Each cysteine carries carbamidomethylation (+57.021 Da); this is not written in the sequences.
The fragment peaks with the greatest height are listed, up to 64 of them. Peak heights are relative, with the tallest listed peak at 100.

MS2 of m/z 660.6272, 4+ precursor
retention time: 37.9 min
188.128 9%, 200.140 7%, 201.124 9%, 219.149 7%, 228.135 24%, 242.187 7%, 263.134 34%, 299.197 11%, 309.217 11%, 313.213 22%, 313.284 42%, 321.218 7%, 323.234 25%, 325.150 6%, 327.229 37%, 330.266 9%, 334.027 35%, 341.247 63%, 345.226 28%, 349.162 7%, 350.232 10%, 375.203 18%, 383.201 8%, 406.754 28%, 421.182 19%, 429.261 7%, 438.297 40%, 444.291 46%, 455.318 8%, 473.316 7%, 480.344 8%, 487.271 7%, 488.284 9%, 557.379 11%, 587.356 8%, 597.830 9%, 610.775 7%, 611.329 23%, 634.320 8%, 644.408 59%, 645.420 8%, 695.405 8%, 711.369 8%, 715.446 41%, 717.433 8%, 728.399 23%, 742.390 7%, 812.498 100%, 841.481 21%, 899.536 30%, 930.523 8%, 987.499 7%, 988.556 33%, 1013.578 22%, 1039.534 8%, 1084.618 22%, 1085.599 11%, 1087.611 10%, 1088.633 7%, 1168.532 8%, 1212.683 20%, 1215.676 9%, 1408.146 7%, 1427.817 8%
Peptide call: LKSIDNGIFVQLVQANSPASLVGLR [0.99]
Monoisotopic mass: 2638.4806 Da | Explained intensity: 50% | Bond coverage: 16 of 24 | Protein match: Syntenin-1 (SDCBP, O00560) | Position in protein: 129-153 | Species: Homo sapiens | Observed mass: 2638.480 Da
Explained peaks:
200.140,internal VQ-28
201.124,internal SI
228.135,internal VQ
242.187,b2
345.226,y3
375.203,internal FVQ
406.754,y8(2+)
444.291,y4
557.379,y5
597.830,y12-18(2+)
644.408,y6
711.369,b7-17
715.446,y7
728.399,b7
812.498,y8
841.481,b8
899.536,y9
988.556,b9
1013.578,y10
1084.618,y11
1087.611,b10
1212.683,y12
1215.676,b11
1427.817,b13

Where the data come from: In terms of species, the sample is from Homo sapiens. Recorded for this sample: material: extracellular vesicles from monocyte-derived macrophages. The proteins were cleaved with trypsin. Spectra were acquired by HCD fragmentation.